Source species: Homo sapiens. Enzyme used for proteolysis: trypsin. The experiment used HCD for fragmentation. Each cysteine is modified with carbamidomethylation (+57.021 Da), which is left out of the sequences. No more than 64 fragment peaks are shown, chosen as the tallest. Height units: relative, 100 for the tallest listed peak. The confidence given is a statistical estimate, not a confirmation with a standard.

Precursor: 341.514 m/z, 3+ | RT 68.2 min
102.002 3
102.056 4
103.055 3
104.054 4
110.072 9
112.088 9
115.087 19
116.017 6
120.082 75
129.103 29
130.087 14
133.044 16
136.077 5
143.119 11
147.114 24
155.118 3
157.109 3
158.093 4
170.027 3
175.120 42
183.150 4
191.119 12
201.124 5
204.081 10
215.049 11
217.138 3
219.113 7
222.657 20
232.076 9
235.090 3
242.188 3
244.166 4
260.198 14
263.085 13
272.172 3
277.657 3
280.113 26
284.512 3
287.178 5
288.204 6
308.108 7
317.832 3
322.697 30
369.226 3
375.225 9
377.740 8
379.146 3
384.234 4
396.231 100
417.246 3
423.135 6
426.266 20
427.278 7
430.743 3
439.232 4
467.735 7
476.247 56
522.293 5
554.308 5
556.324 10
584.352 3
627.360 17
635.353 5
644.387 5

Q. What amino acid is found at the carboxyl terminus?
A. Arginine, R.

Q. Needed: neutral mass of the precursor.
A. First m/z − 1.00728, then × 3: 1021.520 Da.

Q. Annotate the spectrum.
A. 175.120 (y1), 222.657 (y3++), 287.178 (y4++), 644.387 (y5), 322.697 (y5++), 396.231 (y6++), 476.247 (y7++), 317.832 (y7+++), 232.076 (b2), 379.146 (b3), 157.109 (y1-H2O), 158.093 (y1-NH3), 427.278 (y3-NH3), 556.324 (y4-NH3), 627.360 (y5-NH3), 467.735 (y7-NH3++), 204.081 (a2), 191.119 (internal-FA-CO), 219.113 (internal-FA), 280.113 (internal-CF-CO), 308.108 (internal-CF), 102.056 (immonium E), 112.088 (immonium R-NH3), 120.082 (immonium F), 133.044 (immonium C(cam))

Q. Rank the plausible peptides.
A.
1. ACFAELRR (very strong)